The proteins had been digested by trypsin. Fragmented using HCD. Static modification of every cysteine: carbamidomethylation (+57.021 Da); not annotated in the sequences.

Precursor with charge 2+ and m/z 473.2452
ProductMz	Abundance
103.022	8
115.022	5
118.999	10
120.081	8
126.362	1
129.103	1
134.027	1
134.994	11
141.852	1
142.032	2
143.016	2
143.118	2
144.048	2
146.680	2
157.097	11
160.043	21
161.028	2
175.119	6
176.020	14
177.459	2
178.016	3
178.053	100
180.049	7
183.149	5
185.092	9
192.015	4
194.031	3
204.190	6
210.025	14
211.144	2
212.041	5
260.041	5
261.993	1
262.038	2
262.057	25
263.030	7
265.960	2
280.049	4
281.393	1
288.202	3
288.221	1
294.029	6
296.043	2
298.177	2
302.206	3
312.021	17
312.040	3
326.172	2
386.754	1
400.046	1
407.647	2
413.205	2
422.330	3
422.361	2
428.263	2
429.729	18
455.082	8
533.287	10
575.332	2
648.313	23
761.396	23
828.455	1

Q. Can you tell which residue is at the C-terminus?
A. Arginine [R].

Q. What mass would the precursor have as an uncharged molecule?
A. Evaluating 2 × (m/z − 1.00728) gives 944.476 Da.

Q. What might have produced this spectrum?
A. SPLDNMIR [99%]

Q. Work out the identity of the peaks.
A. 648.313 = y5, 761.396 = y6, 429.729 = y7^2, 157.097 = a2, 533.287 = y4, 185.092 = b2, 175.119 = y1, 288.202 = y2, 298.177 = b3, 326.172 = internal PLD, 413.205 = b4